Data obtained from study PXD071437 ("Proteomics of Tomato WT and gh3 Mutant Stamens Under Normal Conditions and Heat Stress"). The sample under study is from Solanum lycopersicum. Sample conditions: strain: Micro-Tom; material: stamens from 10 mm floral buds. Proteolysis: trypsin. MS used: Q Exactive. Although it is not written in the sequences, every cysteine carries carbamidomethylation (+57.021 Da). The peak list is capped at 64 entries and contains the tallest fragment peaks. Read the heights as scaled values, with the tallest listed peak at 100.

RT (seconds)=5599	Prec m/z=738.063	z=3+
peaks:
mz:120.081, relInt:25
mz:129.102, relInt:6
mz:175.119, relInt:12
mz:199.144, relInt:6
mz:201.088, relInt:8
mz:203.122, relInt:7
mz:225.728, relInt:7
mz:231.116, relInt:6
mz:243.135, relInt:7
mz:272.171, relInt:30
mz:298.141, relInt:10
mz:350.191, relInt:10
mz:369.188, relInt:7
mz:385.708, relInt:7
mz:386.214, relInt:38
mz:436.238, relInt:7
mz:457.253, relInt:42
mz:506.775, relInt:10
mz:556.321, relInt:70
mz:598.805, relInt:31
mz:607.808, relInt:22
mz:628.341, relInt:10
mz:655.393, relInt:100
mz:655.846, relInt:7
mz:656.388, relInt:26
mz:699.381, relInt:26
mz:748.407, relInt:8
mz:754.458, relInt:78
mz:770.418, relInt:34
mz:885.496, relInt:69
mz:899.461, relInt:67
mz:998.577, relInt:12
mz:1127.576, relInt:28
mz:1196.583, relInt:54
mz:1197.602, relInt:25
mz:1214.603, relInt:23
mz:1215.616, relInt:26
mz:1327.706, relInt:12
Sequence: RAGELTAAELDSLMVVVANPR (0.99)
PTMs: none; Elemental formula: C94H162N28O31S; Calculated monoisotopic mass: 2211.1682 Da; Matched intensity: 88%; Cleavages seen: 15 of 20; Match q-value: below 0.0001; Measured neutral mass: 2211.167 Da; Residues the ladder does not order: R1-T6
Peak assignments:
y6: 655.393
y7: 754.458
y5: 556.321
y8: 885.496
b9: 899.461
b12-H2O: 1196.583
y4: 457.253
y3: 386.214
b8: 770.418
b12-H2O²⁺: 598.805
y2: 272.171
b11: 1127.576
b7: 699.381
b12 isotope: 1215.616
b12: 1214.603
b12²⁺: 607.808
y9: 998.577
b13: 1327.706
y1: 175.119
b6: 628.341
b10²⁺: 506.775
b7²⁺: 350.191
y14-H2O²⁺: 748.407
internal AE: 201.088
y3-NH3: 369.188
internal EL: 243.135
internal MV-CO: 203.122
b8²⁺: 385.708
internal VV: 199.144
internal MV: 231.116